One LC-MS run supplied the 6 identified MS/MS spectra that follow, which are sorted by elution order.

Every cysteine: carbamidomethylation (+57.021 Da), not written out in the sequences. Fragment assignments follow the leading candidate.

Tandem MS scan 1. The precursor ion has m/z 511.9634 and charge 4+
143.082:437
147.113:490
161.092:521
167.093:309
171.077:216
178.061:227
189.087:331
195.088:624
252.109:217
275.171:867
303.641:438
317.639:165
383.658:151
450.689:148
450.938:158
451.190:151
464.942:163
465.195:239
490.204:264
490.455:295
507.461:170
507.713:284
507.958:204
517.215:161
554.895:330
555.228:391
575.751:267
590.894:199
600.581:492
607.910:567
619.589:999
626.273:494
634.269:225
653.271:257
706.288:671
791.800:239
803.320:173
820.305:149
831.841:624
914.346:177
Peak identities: y1+ +K = 147.113, y3+ +GA = 275.171, y10++ = 575.751, y11++ +T = 626.273, y12++ +C = 706.288, y15++ +GGH = 831.841, y15+++ = 554.895, y16+++ +H = 600.581, y16++++ = 450.689, y17+++ +G = 619.589, y17++++ = 464.942, y18+++ +T = 653.271, y18++++ = 490.204, b2+ +ST = 189.087, b7+ = 634.269, b7++ = 317.639, b16+++ = 590.894, b17++ +G = 914.346, b2-H2O+ = 171.077, a2+ = 161.092, precursor-H2O++++ = 507.461, internal GH-CO = 167.093, internal GH = 195.088, internal GHG = 252.109, y16++++ iso1 = 450.938, y16++++ iso2 = 451.190, y17++++ iso1 = 465.195, y18++++ iso1 = 490.455, precursor-H2O++++ iso1 = 507.713, y15+++ iso1 = 555.228
Possible sequences:
1) STGHGGHCTNCRDNTDGAK [0.99]
Calculated monoisotopic mass: 2043.8235 Da; Precursor error: +0.5 ppm; Cleavages seen: 10 of 18; Source protein: Laminin subunit gamma-1 (Lamc1, P02468); Stretches of unproven order: G5-H7, N10-D16

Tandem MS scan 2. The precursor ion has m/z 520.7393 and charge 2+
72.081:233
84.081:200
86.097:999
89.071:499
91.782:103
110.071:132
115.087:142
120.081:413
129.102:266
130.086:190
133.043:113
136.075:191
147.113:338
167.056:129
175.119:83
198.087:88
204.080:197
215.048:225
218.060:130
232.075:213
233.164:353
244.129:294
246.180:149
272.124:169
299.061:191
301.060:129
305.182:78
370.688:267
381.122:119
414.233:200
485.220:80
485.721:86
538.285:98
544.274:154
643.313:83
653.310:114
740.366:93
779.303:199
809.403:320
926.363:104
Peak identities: y1+ +K = 147.113, y2+ +V = 246.180, y4+ +YE = 538.285, y5+ +D = 653.310, y7+ +GV = 809.403, y8++ +C = 485.220, b2+ +AC = 232.075, y1-H2O+ = 129.102, y1-NH3+ = 130.086, a2+ = 204.080, internal GVD = 272.124, imm(V) = 72.081, imm(K-NH3) = 84.081, imm(C(cam)) = 133.043, imm(Y) = 136.075, y8++ iso1 = 485.721
Possible sequences:
1) ACGVDYEVK [0.99]
Calculated monoisotopic mass: 1039.4644 Da; Precursor error: -0.4 ppm; Cleavages seen: 6 of 8; Source protein: Beta-arrestin-1 (Arrb1, Q8BWG8); Stretches of unproven order: G3-V4, Y6-E7

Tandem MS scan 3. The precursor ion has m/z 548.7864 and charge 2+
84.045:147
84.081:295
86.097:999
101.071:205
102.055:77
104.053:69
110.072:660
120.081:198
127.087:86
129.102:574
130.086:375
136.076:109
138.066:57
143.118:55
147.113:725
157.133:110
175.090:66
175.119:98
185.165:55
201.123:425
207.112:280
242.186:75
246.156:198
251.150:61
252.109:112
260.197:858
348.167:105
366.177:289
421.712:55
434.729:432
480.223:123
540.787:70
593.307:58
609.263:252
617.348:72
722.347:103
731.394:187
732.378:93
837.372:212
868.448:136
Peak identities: y1+ +K = 147.113, y2+ +I = 260.197, y5+ +LED = 617.348, y6+ +N = 731.394, y7+ +H = 868.448, y7++ = 434.729, b3+ +DIH = 366.177, b4+ +N = 480.223, b5+ +L = 593.307, b6+ +E = 722.347, b7+ +D = 837.372, y1-H2O+ = 129.102, y1-NH3+ = 130.086, y2-H2O+ = 242.186, b3-H2O+ = 348.167, a2+ = 201.123, internal IH = 251.150, internal HN = 252.109, imm(E-H2O) = 84.045, imm(K-NH3) = 84.081, imm(L/I) = 86.097, imm(E) = 102.055, imm(H) = 110.072
Possible sequences:
1) DIHNLEDIK [0.99]
Calculated monoisotopic mass: 1095.5560 Da; Precursor error: +2.0 ppm; Cleavages seen: 7 of 8; Source protein: Laminin subunit gamma-1 (Lamc1, P02468); Stretches of unproven order: D1-I2

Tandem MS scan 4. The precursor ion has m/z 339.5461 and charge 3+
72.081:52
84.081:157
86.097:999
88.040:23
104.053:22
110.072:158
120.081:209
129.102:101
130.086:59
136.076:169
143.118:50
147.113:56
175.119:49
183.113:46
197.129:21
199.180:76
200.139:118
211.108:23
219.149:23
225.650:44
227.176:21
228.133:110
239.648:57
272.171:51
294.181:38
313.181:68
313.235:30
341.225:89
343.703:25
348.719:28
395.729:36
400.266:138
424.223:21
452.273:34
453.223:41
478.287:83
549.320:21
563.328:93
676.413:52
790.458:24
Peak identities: y1+ +K = 147.113, y3+ +PR = 400.266, y4+ +Y = 563.328, y5+ +L = 676.413, y6+ +N = 790.458, y6++ = 395.729, y7++ +L = 452.273, b2+ +IL = 227.176, y1-H2O+ = 129.102, y1-NH3+ = 130.086, a2+ = 199.180, internal LN-CO = 200.139, internal LN = 228.133, imm(K-NH3) = 84.081, imm(L/I) = 86.097, imm(Y) = 136.076
Possible sequences:
1) ILNLYPRK [0.99]
Calculated monoisotopic mass: 1015.6179 Da; Precursor error: -1.4 ppm; Cleavages seen: 6 of 7; Source protein: Dihydropyrimidinase-related protein 5 (Dpysl5, Q9EQF6); Stretches of unproven order: P6-R7

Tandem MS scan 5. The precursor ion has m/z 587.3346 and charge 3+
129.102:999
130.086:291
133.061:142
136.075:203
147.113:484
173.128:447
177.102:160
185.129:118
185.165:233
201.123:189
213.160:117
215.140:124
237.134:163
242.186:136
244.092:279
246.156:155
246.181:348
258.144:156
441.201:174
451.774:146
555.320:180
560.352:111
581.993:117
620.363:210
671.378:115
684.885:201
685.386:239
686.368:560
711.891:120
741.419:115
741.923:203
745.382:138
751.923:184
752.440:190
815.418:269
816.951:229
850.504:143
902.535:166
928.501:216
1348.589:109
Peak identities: y1+ +K = 147.113, y5+ = 560.352, y8+ +TQI = 902.535, y8++ = 451.774, y14++ = 751.923, b2+ +KE = 258.144, y1-H2O+ = 129.102, y1-NH3+ = 130.086, y2-H2O+ = 242.186
Possible sequences:
1) KETSADILTQIGRSLK [0.90]
Calculated monoisotopic mass: 1758.9840 Da; Precursor error: -1.1 ppm; Cleavages seen: 4 of 15; Source protein: Voltage-gated monoatomic cation channel TMEM109 (Tmem109, Q3UBX0); Stretches of unproven order: K1-E2, T3-L8, T9-I11, G12-L15

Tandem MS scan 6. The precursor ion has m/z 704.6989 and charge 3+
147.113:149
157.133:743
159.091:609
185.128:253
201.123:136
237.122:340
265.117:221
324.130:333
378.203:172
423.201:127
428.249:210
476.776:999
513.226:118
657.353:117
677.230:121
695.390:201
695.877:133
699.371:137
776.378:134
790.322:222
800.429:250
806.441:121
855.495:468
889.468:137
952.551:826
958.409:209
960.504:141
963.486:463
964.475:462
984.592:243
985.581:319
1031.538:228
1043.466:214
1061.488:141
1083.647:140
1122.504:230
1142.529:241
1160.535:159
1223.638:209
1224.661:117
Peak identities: y1+ +K = 147.113, y8+ = 855.495, y8++ = 428.249, y9+ +P = 952.551, y9++ = 476.776, y17++ = 964.475, b2+ +AL = 185.128, b10+ = 1160.535, b9-H2O+ = 1043.466, b10-H2O+ = 1142.529, a2+ = 157.133, internal LS = 201.123
Possible sequences:
1) ALSECYHLSVPPAVNLVDK [0.90]
Calculated monoisotopic mass: 2111.0721 Da; Precursor error: +1.3 ppm; Cleavages seen: 4 of 18; Stretches of unproven order: A1-L2, S3-V10, P12-D18

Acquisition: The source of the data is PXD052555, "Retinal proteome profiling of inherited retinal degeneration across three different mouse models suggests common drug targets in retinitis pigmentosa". The sample analysed here came from Mus musculus. Digestion of the proteins employed trypsin. Measured on Q Exactive (HCD).